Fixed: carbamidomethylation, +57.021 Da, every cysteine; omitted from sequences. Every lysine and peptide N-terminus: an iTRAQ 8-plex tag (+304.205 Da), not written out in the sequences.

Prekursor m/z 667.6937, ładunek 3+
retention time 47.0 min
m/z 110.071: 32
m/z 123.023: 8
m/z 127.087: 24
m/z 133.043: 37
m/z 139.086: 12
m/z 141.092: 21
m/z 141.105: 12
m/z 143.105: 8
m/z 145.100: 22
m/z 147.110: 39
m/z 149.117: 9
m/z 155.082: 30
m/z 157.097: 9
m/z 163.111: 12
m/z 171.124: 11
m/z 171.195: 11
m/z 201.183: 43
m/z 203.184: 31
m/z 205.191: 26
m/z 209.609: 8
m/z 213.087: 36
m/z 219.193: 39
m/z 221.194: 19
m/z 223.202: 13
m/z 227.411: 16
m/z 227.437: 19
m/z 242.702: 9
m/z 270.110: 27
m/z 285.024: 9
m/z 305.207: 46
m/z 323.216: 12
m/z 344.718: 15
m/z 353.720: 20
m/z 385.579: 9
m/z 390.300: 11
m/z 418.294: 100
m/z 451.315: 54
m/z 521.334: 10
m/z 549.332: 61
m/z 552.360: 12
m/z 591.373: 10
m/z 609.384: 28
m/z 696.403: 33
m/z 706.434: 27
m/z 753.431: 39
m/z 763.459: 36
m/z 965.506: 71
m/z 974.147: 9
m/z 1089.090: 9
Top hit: IMFGPDICGPGTK (99%)
Calculated mass: 2000.0685 Da
Intensity explained: 54%
Cleavages seen: 10 of 12
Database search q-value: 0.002
Measured neutral mass: 2000.059 Da
Stretches of unproven order: P5-D6, I7-C8
Peak identities: 418.294 is b1, 965.506 is b6, 549.332 is b2, 451.315 is y1, 753.431 is b4, 133.043 is imm(C(cam)), 763.459 is y5, 213.087 is internal PD, 696.403 is b3, 155.082 is internal GP, 609.384 is y3, 706.434 is y4, 127.087 is internal GP-CO, 353.720 is y4^2, 344.718 is y4-H2O^2, 552.360 is y2, 390.300 is a1, 591.373 is y3-H2O, 521.334 is a2

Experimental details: Species sampled: Capra hircus. The sample: strain: Anhui white goat; material: ovary; itraq mix: prepubertal and pubertal ovaries. The sample was digested using trypsin. What were the spectra measured on? Q Exactive HF.